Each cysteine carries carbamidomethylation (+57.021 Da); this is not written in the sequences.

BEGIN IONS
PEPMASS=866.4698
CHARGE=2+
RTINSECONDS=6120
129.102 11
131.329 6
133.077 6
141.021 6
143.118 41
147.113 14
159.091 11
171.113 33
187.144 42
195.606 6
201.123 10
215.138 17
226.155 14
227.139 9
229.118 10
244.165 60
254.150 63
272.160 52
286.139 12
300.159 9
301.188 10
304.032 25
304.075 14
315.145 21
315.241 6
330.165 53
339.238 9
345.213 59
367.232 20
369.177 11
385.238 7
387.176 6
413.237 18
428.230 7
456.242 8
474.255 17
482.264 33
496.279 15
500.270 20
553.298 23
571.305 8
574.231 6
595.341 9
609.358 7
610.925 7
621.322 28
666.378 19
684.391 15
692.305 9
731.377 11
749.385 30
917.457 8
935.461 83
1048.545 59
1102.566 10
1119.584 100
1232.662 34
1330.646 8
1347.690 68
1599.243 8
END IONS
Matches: {"GITIDIALWQFETPK": 0.99}
Modified residues: none; Molecular formula: C82H126N18O23; Theoretical neutral mass: 1730.9243 Da; Explained intensity: 83%; Organism: Toxoplasma gondii
Peak identities: {"y(1)-H2O": 129.102, "a(2)": 143.118, "y(1)": 147.113, "immonium W": 159.091, "b(2)": 171.113, "internal IT-CO": 187.144, "internal ID-CO": 201.123, "internal IT": 215.138, "y(2)-H2O": 226.155, "y(2)-NH3": 227.139, "internal ID": 229.118, "y(2)": 244.165, "b(3)-H2O": 254.150, "b(3)": 272.160, "internal WQ": 315.145, "internal TID": 330.165, "y(3)": 345.213, "b(4)-H2O": 367.232, "internal IDIA": 413.237, "internal LWQ": 428.230, "y(4)-H2O": 456.242, "y(4)": 474.255, "b(5)-H2O": 482.264, "b(5)": 500.270, "b(6)-H2O": 595.341, "y(5)": 621.322, "b(7)-H2O": 666.378, "b(7)": 684.391, "y(6)-H2O": 731.377, "y(6)": 749.385, "y(7)-H2O": 917.457, "y(7)": 935.461, "y(8)": 1048.545, "y(9)-NH3": 1102.566, "y(9)": 1119.584, "y(10)": 1232.662, "y(11)": 1347.690}

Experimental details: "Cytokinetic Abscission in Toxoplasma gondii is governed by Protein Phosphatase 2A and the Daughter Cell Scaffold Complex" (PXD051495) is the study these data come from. Sampled organism(s): Toxoplasma gondii. Protein cleavage by trypsin. Mass spectrometer used: Q Exactive HF.